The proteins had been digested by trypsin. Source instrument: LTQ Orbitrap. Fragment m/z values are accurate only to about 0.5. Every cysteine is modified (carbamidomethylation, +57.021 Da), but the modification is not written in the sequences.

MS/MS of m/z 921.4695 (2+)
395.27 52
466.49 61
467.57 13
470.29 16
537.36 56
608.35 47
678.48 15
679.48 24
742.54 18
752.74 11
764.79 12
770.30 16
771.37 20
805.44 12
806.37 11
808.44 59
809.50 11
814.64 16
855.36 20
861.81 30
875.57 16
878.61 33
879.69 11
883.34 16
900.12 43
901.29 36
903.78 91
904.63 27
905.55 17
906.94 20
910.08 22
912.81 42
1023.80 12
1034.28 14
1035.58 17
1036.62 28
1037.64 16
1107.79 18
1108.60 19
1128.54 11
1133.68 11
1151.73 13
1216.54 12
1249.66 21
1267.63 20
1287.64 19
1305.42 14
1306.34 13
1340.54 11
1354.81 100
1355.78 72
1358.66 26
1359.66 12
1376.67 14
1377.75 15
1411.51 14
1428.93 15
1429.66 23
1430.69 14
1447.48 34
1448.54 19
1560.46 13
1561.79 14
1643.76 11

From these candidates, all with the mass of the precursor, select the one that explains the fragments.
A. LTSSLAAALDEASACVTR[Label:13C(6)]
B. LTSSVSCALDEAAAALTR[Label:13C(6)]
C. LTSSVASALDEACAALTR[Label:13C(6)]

The answer is LTSSVSCALDEAAAALTR[Label:13C(6)], option B. Count the b and y ions that match: 5 for A, 18 for B and 10 for C.

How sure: 99%
Identified fragments:
395.27: y3
466.49: y4
467.57: y4 13C
470.29: b5-H2O
537.36: y5
608.35: y6
679.48: y7
806.37: b8
808.44: y8
809.50: y8 13C
814.64: y16 2+
912.81: precursor-H2O 2+
1036.62: y10
1037.64: y10 13C
1216.54: b12-H2O
1249.66: y12-H2O
1267.63: y12
1287.64: b13-H2O
1354.81: y13
1355.78: y13 13C
1358.66: b14-H2O
1359.66: b14-H2O 13C
1376.67: b14
1429.66: b15-H2O
1430.69: b15-H2O 13C
1643.76: b17-H2O